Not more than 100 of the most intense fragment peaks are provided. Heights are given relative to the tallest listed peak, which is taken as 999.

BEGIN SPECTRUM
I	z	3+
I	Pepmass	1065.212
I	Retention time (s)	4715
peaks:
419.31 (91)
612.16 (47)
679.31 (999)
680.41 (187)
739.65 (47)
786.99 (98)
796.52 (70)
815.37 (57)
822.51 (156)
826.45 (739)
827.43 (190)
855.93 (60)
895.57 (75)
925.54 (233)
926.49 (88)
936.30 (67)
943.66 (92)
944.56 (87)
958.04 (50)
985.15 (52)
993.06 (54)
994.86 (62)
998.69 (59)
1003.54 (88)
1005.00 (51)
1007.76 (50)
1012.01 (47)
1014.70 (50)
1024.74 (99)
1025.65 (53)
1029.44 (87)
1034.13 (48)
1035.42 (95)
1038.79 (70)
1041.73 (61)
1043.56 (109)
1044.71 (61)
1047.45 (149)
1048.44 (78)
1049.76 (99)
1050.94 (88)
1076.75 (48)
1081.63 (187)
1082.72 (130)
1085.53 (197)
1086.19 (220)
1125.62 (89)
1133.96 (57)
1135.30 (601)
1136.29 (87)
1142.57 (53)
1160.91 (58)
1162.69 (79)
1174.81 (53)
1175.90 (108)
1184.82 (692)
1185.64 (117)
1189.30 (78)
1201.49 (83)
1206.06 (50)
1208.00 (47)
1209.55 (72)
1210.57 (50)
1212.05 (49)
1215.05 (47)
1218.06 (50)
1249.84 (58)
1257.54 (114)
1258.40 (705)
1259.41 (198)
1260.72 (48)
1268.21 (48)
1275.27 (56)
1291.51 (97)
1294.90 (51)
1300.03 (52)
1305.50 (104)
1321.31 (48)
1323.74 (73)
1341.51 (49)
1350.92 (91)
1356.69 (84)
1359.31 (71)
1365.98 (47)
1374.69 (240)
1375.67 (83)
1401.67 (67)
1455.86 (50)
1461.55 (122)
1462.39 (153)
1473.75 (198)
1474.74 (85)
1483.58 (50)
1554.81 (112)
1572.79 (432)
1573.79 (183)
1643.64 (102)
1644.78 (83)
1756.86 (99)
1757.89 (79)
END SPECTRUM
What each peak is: y3 419.31, y5 679.31, y6 826.45, y7 925.54, y8 1024.74, y9 1081.63, y10 1209.55, y20++ 1125.62, y23++ 1275.27, b7 815.37, b12 1374.69, b13 1473.75, b14 1572.79, b14++ 786.99, b15++ 822.51, b16 1756.86, b18++ 993.06, b20++ 1085.53, b21++ 1135.30, b22++ 1184.82, b23++ 1258.40, b11-H2O 1257.54, b12-H2O 1356.69, b14-H2O 1554.81, b22-H2O++ 1175.90, y5 M+1 680.41, y6 M+1 827.43, y8 M+1 1025.65, y9 M+1 1082.72, y10 M+1 1210.57, b12 M+1 1375.67, b13 M+1 1474.74, b14 M+1 1573.79, b16 M+1 1757.89
Assignment: C(cam)EVIE(me)GLEDDTVVVALDLQGVVFPYFPR 0.40 / C(cam)E(me)VIEGLEDDTVVVALDLQGVVFPYFPR 0.40 / C(cam)EVIEGLE(me)DDTVVVALDLQGVVFPYFPR 0.10 / another sequence or form 0.10
The fragments leave the site open.
Protein: Hyaluronan and proteoglycan link protein 1 (HAPLN1, P10915) | Location: 139-166 | Taxon: Homo sapiens | Precursor neutral mass: 3192.614 Da

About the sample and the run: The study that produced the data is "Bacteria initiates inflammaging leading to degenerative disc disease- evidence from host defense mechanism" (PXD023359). The sample was prepared from Homo sapiens. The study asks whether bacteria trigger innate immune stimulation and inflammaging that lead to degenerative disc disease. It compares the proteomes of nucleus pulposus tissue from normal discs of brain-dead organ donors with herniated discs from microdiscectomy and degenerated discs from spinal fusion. Recorded for this sample: clinical group: herniated disc. Proteins were cut into peptides with trypsin. Measured on LTQ Orbitrap Velos (CID). Expect fragment mass errors of up to 0.5 m/z.